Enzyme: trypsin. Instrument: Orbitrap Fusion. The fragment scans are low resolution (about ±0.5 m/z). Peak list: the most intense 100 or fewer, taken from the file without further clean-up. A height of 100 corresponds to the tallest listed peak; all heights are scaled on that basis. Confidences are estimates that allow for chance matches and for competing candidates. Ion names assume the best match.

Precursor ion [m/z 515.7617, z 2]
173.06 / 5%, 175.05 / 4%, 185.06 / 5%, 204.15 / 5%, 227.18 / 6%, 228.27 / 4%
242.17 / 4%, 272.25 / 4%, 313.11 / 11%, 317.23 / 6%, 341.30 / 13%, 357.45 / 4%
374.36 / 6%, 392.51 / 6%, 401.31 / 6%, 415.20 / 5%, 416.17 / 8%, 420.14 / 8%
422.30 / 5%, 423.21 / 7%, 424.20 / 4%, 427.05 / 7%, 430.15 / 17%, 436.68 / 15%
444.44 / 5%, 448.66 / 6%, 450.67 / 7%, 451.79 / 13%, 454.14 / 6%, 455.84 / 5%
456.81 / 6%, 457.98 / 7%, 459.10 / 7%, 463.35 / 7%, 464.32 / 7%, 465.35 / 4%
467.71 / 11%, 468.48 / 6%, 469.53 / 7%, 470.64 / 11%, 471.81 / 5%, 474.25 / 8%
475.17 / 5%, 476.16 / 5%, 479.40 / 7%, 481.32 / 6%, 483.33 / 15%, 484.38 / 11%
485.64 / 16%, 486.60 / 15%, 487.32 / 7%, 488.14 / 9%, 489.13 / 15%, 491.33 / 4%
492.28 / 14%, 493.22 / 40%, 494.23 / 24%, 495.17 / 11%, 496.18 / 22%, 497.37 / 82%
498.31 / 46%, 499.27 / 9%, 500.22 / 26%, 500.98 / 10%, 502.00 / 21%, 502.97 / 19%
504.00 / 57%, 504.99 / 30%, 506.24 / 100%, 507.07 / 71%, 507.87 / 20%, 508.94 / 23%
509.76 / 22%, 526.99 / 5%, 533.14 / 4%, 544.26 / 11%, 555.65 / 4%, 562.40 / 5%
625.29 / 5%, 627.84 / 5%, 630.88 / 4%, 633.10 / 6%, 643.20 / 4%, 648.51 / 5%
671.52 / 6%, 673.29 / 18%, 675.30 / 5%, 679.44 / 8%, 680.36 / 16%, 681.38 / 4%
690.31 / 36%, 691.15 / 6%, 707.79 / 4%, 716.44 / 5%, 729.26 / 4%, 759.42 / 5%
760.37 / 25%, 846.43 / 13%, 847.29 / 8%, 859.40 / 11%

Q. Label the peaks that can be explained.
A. {"175.05": "y1", "185.06": "b2", "242.17": "b3", "313.11": "a4", "341.30": "b4", "504.00": "y4", "673.29": "y6-NH3", "690.31": "y6", "691.15": "y6 M+1", "846.43": "y8", "847.29": "y8 M+1"}

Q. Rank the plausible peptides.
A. LAGVGEAEER
Estimated confidence: 99%

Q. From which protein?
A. Uncharacterized protein (KP509_15G069000, A0A8T2T6S2), residues 127 to 136.

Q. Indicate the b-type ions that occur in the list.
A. b2, b3 and b4.

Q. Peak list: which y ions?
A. y1, y4, y6 and y8.

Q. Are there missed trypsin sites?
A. No.